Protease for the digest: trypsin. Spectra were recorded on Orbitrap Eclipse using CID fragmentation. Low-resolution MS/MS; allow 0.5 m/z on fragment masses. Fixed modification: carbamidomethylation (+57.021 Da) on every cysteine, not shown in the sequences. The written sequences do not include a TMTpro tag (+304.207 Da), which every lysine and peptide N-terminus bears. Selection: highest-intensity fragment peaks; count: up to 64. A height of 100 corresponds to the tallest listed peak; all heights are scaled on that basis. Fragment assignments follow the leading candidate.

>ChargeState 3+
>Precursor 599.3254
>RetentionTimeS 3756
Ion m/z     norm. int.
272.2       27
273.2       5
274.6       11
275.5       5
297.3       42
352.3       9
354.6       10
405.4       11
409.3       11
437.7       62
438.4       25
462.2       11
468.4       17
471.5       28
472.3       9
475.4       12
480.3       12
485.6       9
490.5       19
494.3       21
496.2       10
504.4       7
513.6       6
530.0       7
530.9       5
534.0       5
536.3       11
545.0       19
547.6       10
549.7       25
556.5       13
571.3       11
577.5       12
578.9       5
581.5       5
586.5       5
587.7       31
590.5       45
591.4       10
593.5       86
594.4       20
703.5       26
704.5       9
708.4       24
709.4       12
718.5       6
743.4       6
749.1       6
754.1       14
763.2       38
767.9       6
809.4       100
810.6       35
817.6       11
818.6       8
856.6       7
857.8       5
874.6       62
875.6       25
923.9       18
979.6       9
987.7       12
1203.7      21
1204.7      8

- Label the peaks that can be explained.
  272.2 is y2 +PR, 409.3 is y3 +H, 496.2 is y4 +S, 297.3 is y5++ +P, 708.4 is y6 +D, 809.4 is y7 +T, 405.4 is y7++, 462.2 is y8++ +I, 979.6 is y9 +G, 490.5 is y9++, 547.6 is y10++ +N, 475.4 is b2 +GI, 590.5 is b3 +D, 703.5 is b4 +L, 817.6 is b5 +N, 874.6 is b6 +G, 987.7 is b7 +I, 494.3 is b7++, 545.0 is b8++ +T, 1203.7 is b9 +D, 763.2 is b12++ +PSH, 856.6 is b6-H2O, 754.1 is b12-H2O++, 591.4 is b3 13C, 704.5 is b4 13C, 709.4 is y6 13C, 810.6 is y7 13C, 857.8 is b6-H2O 13C, 875.6 is b6 13C, 1204.7 is b9 13C

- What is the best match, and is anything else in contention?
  {"GIDLNGITDPSHPR": "99%"}

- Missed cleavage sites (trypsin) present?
  Count: 0.

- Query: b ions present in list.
  b2, b3, b4, b5, b6, b7, b8, b9 and b12.